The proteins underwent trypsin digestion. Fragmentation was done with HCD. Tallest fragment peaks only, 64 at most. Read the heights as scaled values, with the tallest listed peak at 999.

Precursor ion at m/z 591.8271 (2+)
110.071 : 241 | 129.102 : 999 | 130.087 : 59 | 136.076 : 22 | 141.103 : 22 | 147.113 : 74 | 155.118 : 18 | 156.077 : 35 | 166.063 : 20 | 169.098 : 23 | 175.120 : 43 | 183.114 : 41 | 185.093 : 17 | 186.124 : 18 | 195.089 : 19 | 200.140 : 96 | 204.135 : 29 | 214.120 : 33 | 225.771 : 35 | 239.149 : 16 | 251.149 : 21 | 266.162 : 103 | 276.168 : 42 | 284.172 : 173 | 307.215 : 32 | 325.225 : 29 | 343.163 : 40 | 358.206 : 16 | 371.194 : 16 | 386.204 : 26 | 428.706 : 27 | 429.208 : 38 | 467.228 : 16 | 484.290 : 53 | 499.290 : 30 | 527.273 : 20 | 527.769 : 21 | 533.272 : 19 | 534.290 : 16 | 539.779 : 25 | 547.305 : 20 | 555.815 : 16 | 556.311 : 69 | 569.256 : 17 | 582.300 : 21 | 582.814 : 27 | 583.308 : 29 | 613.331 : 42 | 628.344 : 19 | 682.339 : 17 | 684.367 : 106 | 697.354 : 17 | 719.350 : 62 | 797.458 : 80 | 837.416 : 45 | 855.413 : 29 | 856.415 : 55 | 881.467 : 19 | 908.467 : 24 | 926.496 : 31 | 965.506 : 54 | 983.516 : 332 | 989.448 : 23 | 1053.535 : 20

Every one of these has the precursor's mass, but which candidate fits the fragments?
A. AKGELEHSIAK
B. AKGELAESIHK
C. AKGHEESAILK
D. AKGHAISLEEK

Answer: B (AKGELAESIHK). Count the b and y ions that match: 10 for A, 12 for B, 5 for C and 5 for D.

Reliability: very strong
Labelled peaks: 110.07 -> imm H, 129.10 -> y1-H2O, 130.09 -> y1-NH3, 147.11 -> y1, 183.11 -> b2-NH3, 186.12 -> internal KG, 200.14 -> b2, 239.15 -> b3-H2O, 251.15 -> internal IH, 266.16 -> y2-H2O, 284.17 -> y2, 371.19 -> internal GELA, 386.20 -> b4, 467.23 -> internal ESIH, 484.29 -> y4, 499.29 -> b5, 547.31 -> y10-H2O++, 556.31 -> y10++, 613.33 -> y5, 682.34 -> b7-NH3, 684.37 -> y6, 797.46 -> y7, 881.47 -> b9-H2O, 926.50 -> y8, 965.51 -> y9-H2O, 983.52 -> y9